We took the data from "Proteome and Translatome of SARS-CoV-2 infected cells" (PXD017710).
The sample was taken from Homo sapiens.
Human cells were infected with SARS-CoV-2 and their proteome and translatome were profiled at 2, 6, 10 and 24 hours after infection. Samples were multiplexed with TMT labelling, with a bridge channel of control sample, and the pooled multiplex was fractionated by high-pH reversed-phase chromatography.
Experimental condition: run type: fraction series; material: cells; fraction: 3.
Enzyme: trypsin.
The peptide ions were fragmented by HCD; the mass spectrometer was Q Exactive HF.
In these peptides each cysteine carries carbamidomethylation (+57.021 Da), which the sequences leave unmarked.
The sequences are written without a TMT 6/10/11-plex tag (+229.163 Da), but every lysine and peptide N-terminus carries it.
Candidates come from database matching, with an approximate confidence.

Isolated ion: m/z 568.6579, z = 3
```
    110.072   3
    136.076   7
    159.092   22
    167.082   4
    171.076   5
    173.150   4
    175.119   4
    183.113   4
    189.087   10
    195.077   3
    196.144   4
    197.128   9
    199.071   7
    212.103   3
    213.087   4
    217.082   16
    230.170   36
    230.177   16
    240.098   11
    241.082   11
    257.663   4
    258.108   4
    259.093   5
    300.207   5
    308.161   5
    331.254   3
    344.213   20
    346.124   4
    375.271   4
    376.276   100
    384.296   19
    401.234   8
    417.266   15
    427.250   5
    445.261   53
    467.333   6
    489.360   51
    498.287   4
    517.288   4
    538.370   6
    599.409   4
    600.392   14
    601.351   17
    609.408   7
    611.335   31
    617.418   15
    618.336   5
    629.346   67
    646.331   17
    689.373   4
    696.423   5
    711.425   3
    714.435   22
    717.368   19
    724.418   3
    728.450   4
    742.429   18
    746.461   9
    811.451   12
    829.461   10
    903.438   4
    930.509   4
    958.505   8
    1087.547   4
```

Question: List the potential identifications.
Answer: NTPSISEEQIK (0.99)

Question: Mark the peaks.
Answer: 189.087 is int. SE-CO; 199.071 is int. SE-H2O; 217.082 is int. SE; 230.170 is intact tag; 240.098 is int. EQ-H2O; 241.082 is int. EE-H2O; 258.108 is int. EQ; 259.093 is int. EE; 344.213 is b1; 346.124 is int. SEE; 376.276 is y1; 417.266 is a2; 427.250 is b2-H2O; 445.261 is b2; 489.360 is y2; 599.409 is y3-H2O; 600.392 is y3-NH3; 601.351 is a4; 611.335 is b4-H2O; 617.418 is y3; 629.346 is b4; 714.435 is a5; 724.418 is b5-H2O; 728.450 is y4-H2O; 742.429 is b5; 746.461 is y4; 811.451 is b6-H2O; 829.461 is b6; 930.509 is a7; 958.505 is b7; 1087.547 is b8

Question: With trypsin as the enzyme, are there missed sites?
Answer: None.